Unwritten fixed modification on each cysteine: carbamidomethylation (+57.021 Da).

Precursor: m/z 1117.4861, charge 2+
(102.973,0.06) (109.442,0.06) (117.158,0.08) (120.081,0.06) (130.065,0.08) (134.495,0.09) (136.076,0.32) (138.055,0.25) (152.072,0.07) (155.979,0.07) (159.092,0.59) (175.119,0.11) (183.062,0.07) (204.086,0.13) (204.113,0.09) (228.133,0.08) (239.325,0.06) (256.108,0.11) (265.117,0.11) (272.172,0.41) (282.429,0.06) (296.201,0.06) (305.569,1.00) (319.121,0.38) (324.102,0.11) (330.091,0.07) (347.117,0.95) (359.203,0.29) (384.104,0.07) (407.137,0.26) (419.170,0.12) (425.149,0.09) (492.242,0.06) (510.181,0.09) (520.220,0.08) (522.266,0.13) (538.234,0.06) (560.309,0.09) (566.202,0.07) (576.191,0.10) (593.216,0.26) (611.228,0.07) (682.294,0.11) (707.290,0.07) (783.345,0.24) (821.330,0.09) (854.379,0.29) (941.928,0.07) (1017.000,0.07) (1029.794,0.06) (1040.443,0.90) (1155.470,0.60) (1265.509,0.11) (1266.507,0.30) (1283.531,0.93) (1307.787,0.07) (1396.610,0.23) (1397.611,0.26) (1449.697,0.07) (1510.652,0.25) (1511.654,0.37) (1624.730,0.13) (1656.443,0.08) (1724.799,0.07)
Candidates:
- WCYTLNIQDGEATCYSPR (99%)
Formula: C96H140N26O32S2
Theoretical neutral mass: 2232.9568 Da
Matched intensity: 72%
Bond coverage: 15 of 17
Protein match: Sushi repeat-containing protein SRPX2 (Srpx2, Q8R054)
Position in protein: 61-78
Taxon: Mus musculus
Assignments: 175.119: y1 | 272.172: y2 | 359.203: y3 | 522.266: y4 | 682.294: y5 | 783.345: y6 | 854.379: y7 | 1040.443: y9 | 1155.470: y10 | 1283.531: y11 | 1396.610: y12 | 1510.652: y13 | 1724.799: y15 | 347.117: b2 | 510.181: b3 | 611.228: b4 | 1265.509: y11-H2O | 1266.507: y11-NH3 | 593.216: b4-H2O | 821.330: b6-NH3 | 319.121: a2 | 228.133: int(LN) | 265.117: int(YT) | 324.102: int(CY) | 407.137: int(CYT-H2O) | 425.149: int(CYT) | 492.242: int(YTLN) | 538.234: int(CYTL) | 136.076: immonium Y | 159.092: immonium W | 1397.611: y12+i | 1511.654: y13+i

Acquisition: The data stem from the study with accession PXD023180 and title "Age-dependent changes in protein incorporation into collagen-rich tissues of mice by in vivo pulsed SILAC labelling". Biological source: Mus musculus. The enzyme used for digestion was trypsin. Fragmentation by HCD.